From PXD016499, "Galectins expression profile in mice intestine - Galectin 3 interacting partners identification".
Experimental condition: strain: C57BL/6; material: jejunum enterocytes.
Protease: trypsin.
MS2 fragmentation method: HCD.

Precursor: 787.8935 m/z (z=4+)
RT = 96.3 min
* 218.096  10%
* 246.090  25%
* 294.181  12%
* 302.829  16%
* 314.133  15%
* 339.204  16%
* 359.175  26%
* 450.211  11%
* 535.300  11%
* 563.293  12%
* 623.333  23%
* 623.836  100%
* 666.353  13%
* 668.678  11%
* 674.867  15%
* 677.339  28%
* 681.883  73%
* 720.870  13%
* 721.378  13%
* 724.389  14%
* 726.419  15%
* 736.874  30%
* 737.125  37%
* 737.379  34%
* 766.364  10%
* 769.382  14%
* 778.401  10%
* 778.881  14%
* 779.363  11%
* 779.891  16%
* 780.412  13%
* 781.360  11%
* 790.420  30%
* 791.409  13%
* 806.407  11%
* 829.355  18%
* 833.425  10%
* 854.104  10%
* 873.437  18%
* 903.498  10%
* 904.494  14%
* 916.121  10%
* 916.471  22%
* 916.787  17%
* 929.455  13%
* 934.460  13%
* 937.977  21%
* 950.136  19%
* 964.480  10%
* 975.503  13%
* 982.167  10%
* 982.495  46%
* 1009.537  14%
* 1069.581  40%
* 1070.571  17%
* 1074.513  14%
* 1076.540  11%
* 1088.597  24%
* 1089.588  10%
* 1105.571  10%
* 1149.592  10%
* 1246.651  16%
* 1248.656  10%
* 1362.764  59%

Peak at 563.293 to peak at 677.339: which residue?
The distance between the peaks is 114.046, which fits the residue mass of asparagine (N), 114.043.

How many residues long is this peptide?
A total of 27 residues.

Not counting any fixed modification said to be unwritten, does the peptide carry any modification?
Reportable modification: yes; oxidation on M26.

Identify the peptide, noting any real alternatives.
* GFPTDATLDDIKEWLDDKGQILNIQM(+15.99)R [firm]

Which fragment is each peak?
737.125 y25++++ isotope
737.379 y25++++ 2nd isotope
790.420 y6+
736.874 y25++++
677.339 y5+
1088.597 y9+
937.977 y15++
873.437 y14++
726.419 y6-CH4SO+
666.353 y11++
780.412 y13++
929.455 y15-NH3++
563.293 y4+
450.211 y3+
903.498 y7+
854.104 y21+++
982.167 y25+++
916.121 y23+++